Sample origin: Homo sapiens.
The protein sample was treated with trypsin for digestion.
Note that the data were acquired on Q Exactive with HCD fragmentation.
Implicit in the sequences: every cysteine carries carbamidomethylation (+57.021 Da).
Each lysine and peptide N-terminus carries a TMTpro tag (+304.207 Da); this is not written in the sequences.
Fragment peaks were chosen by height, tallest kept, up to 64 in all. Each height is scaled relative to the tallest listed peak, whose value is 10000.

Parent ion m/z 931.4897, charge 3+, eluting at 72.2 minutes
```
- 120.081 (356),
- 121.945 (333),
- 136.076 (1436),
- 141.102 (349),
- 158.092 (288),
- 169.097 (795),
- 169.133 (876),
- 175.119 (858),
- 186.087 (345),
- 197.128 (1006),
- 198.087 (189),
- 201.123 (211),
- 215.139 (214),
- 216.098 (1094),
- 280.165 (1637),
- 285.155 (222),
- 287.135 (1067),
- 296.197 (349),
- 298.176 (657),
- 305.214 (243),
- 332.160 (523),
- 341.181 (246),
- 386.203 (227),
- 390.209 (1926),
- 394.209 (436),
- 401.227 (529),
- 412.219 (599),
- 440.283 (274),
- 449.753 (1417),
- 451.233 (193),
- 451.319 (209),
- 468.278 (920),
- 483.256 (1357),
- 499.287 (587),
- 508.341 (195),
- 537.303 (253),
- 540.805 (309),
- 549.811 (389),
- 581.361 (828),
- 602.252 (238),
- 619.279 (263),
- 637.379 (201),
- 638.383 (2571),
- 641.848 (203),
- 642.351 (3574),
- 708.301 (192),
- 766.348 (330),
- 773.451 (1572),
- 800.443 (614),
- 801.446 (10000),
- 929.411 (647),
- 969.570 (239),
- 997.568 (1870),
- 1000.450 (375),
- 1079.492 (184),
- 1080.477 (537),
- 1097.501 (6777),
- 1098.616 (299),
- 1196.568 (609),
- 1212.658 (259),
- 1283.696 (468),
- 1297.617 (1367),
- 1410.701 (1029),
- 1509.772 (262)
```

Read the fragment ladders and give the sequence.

The precursor has m/z 931.4897 and charge 3+, which gives a neutral mass of 2791.447 Da.

Here is the y series, read from the C-terminus and starting from water plus a proton (19.018):
y1 175.119: +156.101 = R
y3 390.209: +215.090 = possibly N + T, or Q + S (order not shown)
y5 619.279: +229.070 = possibly D + N (order not shown)
y6 766.348: +147.069 = F
y7 929.411: +163.063 = Y
y8 1000.450: +71.039 = A
y9 1097.501: +97.051 = P
y10 1196.568: +99.067 = V
y11 1297.617: +101.049 = T
y12 1410.701: +113.084 = L/I
y13 1509.772: +99.071 = V
From the last y ion up to MH+: 1282.68 = an unread stretch

b ladder (N-terminus first), start = proton (1.007):
b1 468.278: +467.271 = Y with the terminal +304.21
b2 581.361: +113.083 = L/I
b3 638.383: +57.022 = G
b4 801.446: +163.063 = Y
b6 997.568: +196.122 = possibly P + V (order not shown)
b7 1098.616: +101.048 = T
b8 1212.658: +114.042 = N
b9 1283.696: +71.038 = A

These singly charged ions give only part of the sequence: YLGY[196.122 Da]TNAVLTVPAYF[229.070 Da][215.090 Da]R. Each L may be isoleucine.

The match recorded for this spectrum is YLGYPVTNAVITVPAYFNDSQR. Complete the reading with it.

- PV: calculated 196.121, observed 196.122
- ND: calculated 229.070, observed 229.070
- SQ: calculated 215.091, observed 215.090
Its calculated mass is 2791.451 Da, and the precursor gives 2791.447.

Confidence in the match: 99%
Peak annotations:
| m/z | ion |
|---|---|
| 175.119 | y1 |
| 390.209 | y3 |
| 619.279 | y5 |
| 766.348 | y6 |
| 929.411 | y7 |
| 1000.450 | y8 |
| 1097.501 | y9 |
| 1196.568 | y10 |
| 1297.617 | y11 |
| 1410.701 | y12 |
| 1509.772 | y13 |
| 468.278 | b1 |
| 581.361 | b2 |
| 638.383 | b3 |
| 801.446 | b4 |
| 997.568 | b6 |
| 1098.616 | b7 |
| 1212.658 | b8 |
| 1283.696 | b9 |
| 158.092 | y1-NH3 |
| 602.252 | y5-NH3 |
| 1079.492 | y9-H2O |
| 1080.477 | y9-NH3 |
| 440.283 | a1 |
| 773.451 | a4 |
| 969.570 | a6 |
| 141.102 | internal-PA-CO |
| 169.097 | internal-PA |
| 169.133 | internal-PV-CO |
| 186.087 | internal-NA |
| 197.128 | internal-PV |
| 198.087 | internal-TN-H2O |
| 201.123 | internal-VT |
| 215.139 | internal-IT |
| 216.098 | internal-TN |
| 280.165 | internal-PVT-H2O |
| 285.155 | internal-NAV |
| 287.135 | internal-TNA |
| 298.176 | internal-PVT |
| 332.160 | internal-PAY |
| 386.203 | internal-VTNA |
| 412.219 | internal-PVTN |
| 483.256 | internal-PVTNA |
| 708.301 | internal-PAYFND |
| 120.081 | imm. F |
| 136.076 | imm. Y |
| 305.214 | tag ion |